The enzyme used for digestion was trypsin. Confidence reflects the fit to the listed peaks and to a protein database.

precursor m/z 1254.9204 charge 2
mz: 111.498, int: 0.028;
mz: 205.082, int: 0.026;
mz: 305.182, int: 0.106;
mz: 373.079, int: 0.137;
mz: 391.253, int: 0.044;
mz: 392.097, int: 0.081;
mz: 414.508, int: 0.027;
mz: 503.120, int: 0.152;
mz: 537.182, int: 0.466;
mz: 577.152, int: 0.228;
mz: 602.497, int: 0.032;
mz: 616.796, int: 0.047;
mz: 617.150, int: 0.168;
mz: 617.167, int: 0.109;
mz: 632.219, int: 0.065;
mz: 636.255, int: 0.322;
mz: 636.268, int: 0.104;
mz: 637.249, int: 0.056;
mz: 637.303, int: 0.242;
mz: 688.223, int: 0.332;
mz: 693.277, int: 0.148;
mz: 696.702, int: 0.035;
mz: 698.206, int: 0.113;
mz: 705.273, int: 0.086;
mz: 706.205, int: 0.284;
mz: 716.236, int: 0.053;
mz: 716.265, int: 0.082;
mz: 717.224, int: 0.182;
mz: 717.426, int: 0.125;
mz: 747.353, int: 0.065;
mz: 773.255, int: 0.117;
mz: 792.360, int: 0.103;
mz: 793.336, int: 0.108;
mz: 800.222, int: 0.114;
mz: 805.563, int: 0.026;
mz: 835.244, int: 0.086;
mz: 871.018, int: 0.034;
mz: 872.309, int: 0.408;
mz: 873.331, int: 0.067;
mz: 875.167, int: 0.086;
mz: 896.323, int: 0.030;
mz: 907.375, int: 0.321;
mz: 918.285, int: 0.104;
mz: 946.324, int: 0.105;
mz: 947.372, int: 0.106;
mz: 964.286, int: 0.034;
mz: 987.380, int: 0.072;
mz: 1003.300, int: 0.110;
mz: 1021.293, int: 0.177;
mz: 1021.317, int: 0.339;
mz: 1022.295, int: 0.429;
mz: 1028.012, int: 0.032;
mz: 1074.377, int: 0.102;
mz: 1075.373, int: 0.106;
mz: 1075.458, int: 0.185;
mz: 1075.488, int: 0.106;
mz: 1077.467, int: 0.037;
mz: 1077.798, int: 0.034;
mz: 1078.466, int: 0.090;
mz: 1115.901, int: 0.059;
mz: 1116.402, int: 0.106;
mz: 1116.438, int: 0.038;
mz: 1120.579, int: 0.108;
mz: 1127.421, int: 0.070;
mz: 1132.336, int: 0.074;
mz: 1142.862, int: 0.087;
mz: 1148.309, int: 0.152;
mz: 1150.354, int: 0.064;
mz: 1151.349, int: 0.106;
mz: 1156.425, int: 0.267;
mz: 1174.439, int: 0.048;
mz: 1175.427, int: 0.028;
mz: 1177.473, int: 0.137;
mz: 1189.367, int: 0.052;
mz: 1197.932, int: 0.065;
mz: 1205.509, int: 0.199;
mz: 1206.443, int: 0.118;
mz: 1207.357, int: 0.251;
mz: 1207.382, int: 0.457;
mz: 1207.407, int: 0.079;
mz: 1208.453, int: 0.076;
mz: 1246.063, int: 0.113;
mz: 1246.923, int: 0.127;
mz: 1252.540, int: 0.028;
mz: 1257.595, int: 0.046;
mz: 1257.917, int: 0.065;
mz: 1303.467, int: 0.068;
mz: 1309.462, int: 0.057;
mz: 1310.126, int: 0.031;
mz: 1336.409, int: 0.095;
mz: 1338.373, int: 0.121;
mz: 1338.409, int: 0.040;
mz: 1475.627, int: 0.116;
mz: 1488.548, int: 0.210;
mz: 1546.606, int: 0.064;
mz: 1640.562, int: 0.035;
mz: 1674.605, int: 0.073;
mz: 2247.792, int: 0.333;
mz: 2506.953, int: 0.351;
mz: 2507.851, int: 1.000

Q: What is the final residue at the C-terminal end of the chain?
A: It is tyrosine (Y).

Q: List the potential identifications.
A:
1. DYEEVGVDS[Phospho]VEGEGEEEGEEY[Phospho] (confidence 0.95)

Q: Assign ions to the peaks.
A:
577.152,y4
706.205,y5
835.244,y6
964.286,y7
1021.293,y8
1150.354,y9
1207.357,y10
1336.409,y11
537.182,b4
636.255,b5
693.277,b6
907.375,b8
1074.377,b9
1488.548,b13
1674.605,b15
2247.792,b20
373.079,y2-18
1003.300,y8-18
1132.336,y9-18
1189.367,y10-18
1075.458,b10-98
1075.373,b9 13C